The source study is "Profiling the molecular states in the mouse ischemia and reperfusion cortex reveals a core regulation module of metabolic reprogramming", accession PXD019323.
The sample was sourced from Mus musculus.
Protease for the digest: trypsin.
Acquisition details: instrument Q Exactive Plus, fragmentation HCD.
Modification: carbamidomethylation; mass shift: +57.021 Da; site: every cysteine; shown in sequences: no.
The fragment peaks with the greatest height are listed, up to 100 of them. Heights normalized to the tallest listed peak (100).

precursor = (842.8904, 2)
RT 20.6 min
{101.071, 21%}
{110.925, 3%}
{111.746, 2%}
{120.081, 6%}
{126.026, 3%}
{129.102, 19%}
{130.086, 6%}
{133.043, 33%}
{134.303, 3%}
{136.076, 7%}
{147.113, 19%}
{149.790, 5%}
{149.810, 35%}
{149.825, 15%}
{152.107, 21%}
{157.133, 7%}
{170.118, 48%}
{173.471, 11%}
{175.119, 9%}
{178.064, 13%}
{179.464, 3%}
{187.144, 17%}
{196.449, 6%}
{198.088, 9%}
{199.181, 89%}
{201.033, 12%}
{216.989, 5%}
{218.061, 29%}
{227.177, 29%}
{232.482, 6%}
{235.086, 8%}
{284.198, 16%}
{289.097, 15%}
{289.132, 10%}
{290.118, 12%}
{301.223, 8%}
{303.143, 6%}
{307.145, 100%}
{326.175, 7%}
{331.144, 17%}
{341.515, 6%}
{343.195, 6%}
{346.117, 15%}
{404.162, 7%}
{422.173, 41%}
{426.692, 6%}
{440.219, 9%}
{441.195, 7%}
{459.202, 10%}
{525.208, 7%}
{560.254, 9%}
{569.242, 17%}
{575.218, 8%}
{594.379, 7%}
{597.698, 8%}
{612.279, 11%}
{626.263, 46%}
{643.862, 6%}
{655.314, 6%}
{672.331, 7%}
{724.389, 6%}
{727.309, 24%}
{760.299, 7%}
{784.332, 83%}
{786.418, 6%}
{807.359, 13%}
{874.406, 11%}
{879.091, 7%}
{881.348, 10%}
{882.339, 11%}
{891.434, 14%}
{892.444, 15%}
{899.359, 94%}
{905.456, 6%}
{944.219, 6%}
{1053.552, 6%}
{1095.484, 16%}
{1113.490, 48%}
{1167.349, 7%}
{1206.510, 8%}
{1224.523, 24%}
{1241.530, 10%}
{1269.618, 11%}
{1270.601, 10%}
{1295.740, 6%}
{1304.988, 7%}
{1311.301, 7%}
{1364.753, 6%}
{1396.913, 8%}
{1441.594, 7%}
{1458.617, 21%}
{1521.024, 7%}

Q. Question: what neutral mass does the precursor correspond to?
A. In daltons, 1683.766, from (m/z − 1.00728) × 2.

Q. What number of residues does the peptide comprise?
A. Residue count: 14.

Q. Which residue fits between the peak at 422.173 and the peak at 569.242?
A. The separation is 147.069, consistent with phenylalanine (F) at residue mass 147.068.

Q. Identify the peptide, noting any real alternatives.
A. ILGCQK[hydroxyisobutyryl]DGTGFDCK 90%

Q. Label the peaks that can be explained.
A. 101.07 imm Q; 120.08 imm F; 129.10 y1-H2O; 130.09 y1-NH3; 133.04 imm C(cam); 147.11 y1; 199.18 a2; 218.06 int GC; 227.18 b2; 284.20 b3; 289.10 int CQ; 289.13 y2-H2O; 290.12 y2-NH3; 307.15 y2; 331.14 int LGC; 346.12 int GCQ; 404.16 y3-H2O; 422.17 y3; 459.20 int LGCQ; 560.25 int GCQK[hydroxyisobutyryl]; 569.24 y4; 612.28 y10-H2O²⁺; 626.26 y5; 727.31 y6; 784.33 y7; 786.42 b6; 881.35 y8-H2O; 882.34 y8-NH3; 899.36 y8; 1095.48 y9-H2O; 1113.49 y9; 1224.52 y10-NH3; 1458.62 y12

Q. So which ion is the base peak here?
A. Peak m/z 307.145 -> y2: the last 2 residues (CK), charge 1+.

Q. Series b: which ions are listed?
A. b2, b3 and b6.